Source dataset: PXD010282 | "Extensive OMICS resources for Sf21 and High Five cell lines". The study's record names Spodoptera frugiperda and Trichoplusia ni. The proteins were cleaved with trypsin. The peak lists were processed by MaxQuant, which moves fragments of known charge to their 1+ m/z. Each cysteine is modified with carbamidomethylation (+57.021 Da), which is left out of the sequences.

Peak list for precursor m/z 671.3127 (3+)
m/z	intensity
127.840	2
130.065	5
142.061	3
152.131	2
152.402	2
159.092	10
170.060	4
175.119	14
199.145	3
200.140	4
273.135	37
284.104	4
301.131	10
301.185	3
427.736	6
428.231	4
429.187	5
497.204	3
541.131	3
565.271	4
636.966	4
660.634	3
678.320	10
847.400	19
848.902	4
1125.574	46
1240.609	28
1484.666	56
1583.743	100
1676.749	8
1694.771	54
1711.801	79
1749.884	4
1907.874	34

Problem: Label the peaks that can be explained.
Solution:
175.119,y1+
427.736,y7++
1125.574,y10+
1240.609,y11+
678.320,y12++
1484.666,y13+
1583.743,y14+
1711.801,y15+
301.131,b2+
429.187,b3+
1694.771,y15-NH3+
847.400,y15-H2O++
284.104,b2-NH3+
273.135,a2+
159.092,Imm-W

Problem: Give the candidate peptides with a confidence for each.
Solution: {"NWQVEDDGVDRIHASDR": "99%"}